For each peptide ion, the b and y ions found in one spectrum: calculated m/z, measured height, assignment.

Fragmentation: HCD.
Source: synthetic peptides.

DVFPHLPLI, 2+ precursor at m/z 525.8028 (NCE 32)
132.10	85	y1
215.10	100	b2
245.19	11	y2
342.24	34	y3
355.19	11	b6++
362.17	11	b3
418.76	14	y7++
455.32	19	y4
592.38	27	y5
596.28	15	b5
689.43	69	y6
709.37	80	b6
806.42	13	b7
836.50	89	y7
919.50	70	b8

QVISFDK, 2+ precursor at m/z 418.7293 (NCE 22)
147.11	11	y1
228.13	10	b2
262.14	12	y2
305.17	29	y5++
341.22	9	b3
409.21	19	y3
496.24	100	y4
609.32	67	y5
690.35	2	b6
708.39	5	y6

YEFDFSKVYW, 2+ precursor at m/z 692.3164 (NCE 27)
205.10	46	y1
293.11	100	b2
368.16	32	y2
440.18	5	b3
467.23	2	y3
546.26	2	y8++
555.21	11	b4
595.32	8	y4
682.36	19	y5
702.28	5	b5
789.31	4	b6
829.42	23	y6
917.40	7	b7
944.45	27	y7
1016.47	39	b8
1091.52	75	y8
1179.54	31	b9
1220.56	9	y9

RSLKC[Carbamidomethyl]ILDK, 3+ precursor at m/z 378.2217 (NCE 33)
147.11	60	y1
243.16	6	b4++
244.14	51	b2
262.14	100	y2
323.18	61	b5++
324.67	4	y5++
357.22	78	b3
375.22	77	y3
379.72	19	b6++
388.72	1	y6++
436.26	2	b7++
485.32	80	b4
488.31	25	y4
493.78	3	b8++
645.35	12	b5
648.34	20	y5
758.43	4	b6
776.43	2	y6

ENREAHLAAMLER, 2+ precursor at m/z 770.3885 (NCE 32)
175.12	76	y1
244.09	7	b2
304.16	8	y2
400.19	12	b3
417.25	5	y3
425.71	8	b7++
461.23	18	b8++
470.76	8	y8++
496.75	41	b9++
529.24	5	b4
548.29	7	y4
562.27	14	b10++
618.81	8	b11++
619.32	9	y5
648.85	11	y11++
683.33	11	b12++
690.36	18	y6
705.87	100	y12++
737.33	8	b6
803.44	18	y7
850.42	5	b7
921.45	7	b8
940.50	16	y8
992.49	9	b9
1011.54	16	y9
1123.53	7	b10
1140.58	18	y10
1236.62	5	b11
1365.66	23	b12

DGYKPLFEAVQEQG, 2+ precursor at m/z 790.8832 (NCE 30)
204.10	58	y2
333.14	16	y3
336.12	14	b3
461.20	17	y4
475.73	38	b8++
511.25	34	b9++
560.79	15	b10++
674.35	18	b6
821.42	21	b7
950.46	44	b8
1021.50	100	b9
1120.57	62	b10
1248.63	26	b11
1377.67	17	b12

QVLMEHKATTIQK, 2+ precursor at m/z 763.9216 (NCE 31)
147.11	54	y1
228.13	62	b2
275.17	62	y2
341.22	54	b3
388.26	31	y3
463.77	8	y8++
489.30	15	y4
590.35	15	y5
593.82	15	y10++
626.84	8	b11++
650.36	100	y11++
661.39	46	y6
690.87	23	b12++
699.89	31	y12++
738.36	8	b6
789.48	38	y7
926.54	69	y8
1038.54	15	b9
1055.58	62	y9
1186.62	62	y10
1299.71	62	y11

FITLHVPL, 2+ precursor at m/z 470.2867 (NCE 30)
132.10	4	y1
229.15	100	y2
261.16	27	b2
306.68	2	b5++
328.22	8	y3
356.21	3	b6++
362.21	4	b3
396.75	4	y7++
404.74	3	b7++
465.28	15	y4
578.37	4	y5
612.35	23	b5
679.41	40	y6
711.42	24	b6
792.50	5	y7

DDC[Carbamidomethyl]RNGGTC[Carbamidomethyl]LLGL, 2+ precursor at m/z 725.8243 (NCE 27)
132.10	29	y1
189.12	46	y2
302.21	47	y3
415.29	7	y4
438.67	9	b8++
518.68	63	b9++
547.19	10	b4
575.22	77	b10++
575.32	5	y5
631.77	32	b11++
660.28	21	b12++
661.24	10	b5
718.26	9	b6
775.28	8	b7
876.33	24	b8
1036.36	59	b9
1149.44	100	b10
1262.53	24	b11

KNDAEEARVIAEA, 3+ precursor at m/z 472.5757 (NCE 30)
219.10	6	y2
243.15	5	b2
290.13	2	y3
358.17	7	b3
429.21	5	b4
457.72	27	b8++
494.26	1	y9++
507.25	41	b9++
558.25	5	b5
563.80	66	b10++
599.31	100	b11++
663.84	62	b12++
687.29	3	b6
858.47	2	y8
1013.50	3	b9
1197.62	1	b11

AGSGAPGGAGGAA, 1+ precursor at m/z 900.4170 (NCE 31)
273.12	2	b4
275.14	1	y4
344.16	4	b5
403.19	3	y6
441.21	2	b6
460.22	2	y7
498.23	2	b7
555.25	4	b8
557.27	100	y8
626.29	5	b9
628.30	3	y9
683.31	3	b10
685.33	1	y10
740.33	2	b11
811.37	4	b12

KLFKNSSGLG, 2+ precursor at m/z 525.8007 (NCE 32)
189.12	35	y2
242.19	24	b2
246.14	4	y3
333.18	4	y4
389.25	28	b3
420.21	4	y5
431.74	7	b8++
488.28	13	b9++
534.25	7	y6
631.39	4	b5
662.35	30	y7
718.42	9	b6
805.46	15	b7
809.42	100	y8
862.48	85	b8
922.50	54	y9

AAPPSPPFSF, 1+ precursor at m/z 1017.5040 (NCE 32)
240.13	2	b3
497.24	6	y4
521.27	2	b6
594.29	84	y5
681.32	4	y6
778.38	6	y7
852.43	2	b9
875.43	100	y8